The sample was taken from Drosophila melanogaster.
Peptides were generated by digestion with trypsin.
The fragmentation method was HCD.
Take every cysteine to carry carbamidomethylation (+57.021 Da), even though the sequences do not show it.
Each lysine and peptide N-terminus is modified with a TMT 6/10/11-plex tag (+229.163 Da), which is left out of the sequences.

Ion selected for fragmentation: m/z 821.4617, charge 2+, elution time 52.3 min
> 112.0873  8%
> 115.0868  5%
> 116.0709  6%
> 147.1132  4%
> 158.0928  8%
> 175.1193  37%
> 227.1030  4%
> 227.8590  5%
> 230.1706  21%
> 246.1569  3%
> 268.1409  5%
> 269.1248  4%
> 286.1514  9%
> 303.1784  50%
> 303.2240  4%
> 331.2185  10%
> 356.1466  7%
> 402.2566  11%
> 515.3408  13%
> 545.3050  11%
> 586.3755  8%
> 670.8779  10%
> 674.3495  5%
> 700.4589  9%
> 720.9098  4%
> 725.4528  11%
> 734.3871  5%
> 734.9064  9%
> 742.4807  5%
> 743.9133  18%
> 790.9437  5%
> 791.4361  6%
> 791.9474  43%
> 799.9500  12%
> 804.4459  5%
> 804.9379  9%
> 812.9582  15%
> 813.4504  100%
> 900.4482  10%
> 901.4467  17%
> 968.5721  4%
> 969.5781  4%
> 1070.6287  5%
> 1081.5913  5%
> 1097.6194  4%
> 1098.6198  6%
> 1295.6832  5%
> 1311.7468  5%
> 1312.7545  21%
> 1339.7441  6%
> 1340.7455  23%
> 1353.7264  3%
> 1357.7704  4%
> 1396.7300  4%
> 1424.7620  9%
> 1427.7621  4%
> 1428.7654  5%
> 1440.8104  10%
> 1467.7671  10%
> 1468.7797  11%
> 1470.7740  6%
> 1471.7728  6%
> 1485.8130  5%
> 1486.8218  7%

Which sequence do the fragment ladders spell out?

The precursor at m/z 821.4617, charge 2+, has a neutral mass of 1640.909 Da.

y series, reading in from the C-terminus, initial value water plus a proton (19.018):
y1 175.1193: +156.1015 = R
y2 303.1784: +128.0591 = Q
y4 545.3050: +242.1266 = a gap (could be E + L/I, in either order)
y5 674.3495: +129.0445 = E
y7 900.4482: +226.0987 = a gap (could be E + P, in either order)
Step from the final y ion to the whole peptide (MH+): 741.47 = a gap (residues unknown)

In the b series, reading runs from the N-terminus and begins at a proton (1.007):
b1 331.2185: +330.2112 = T with the terminal +229.16
b2 402.2566: +71.0381 = A
b3 515.3408: +113.0842 = L/I
b4 586.3755: +71.0347 = A
b5 742.4807: +156.1052 = R
b7 968.5721: +226.0914 = a gap (could be E + P, in either order)
b8 1097.6194: +129.0473 = E
b10 1339.7441: +242.1247 = a gap (could be E + L/I, in either order)
From the last b ion to the whole peptide (MH+ - H2O): 284.16 = a gap (could be Q + R, in either order)

The steps fix TALAR{226.0914}E{242.1247}QR, where a mass stands for residues that they leave open. Any L could be I.

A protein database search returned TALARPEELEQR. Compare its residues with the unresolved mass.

PE accounts for the 226.0914 gap (calc. 226.095).
LE accounts for the 242.1247 gap (calc. 242.127).
Peptide mass: 1640.905 Da (calculated).

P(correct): 99%
Explained peaks:
- y1, 175.1193
- y2, 303.1784
- y4, 545.3050
- y5, 674.3495
- y7, 900.4482
- b1, 331.2185
- b2, 402.2566
- b3, 515.3408
- b4, 586.3755
- b5, 742.4807
- b7, 968.5721
- b8, 1097.6194
- b10, 1339.7441
- y1-NH3, 158.0928
- y2-NH3, 286.1514
- b5-NH3, 725.4528
- a1, 303.2240
- a10, 1311.7468
- int(PEE), 356.1466
- Imm-R-NH3, 112.0873
- tag ion, 230.1706
- b7 isotope, 969.5781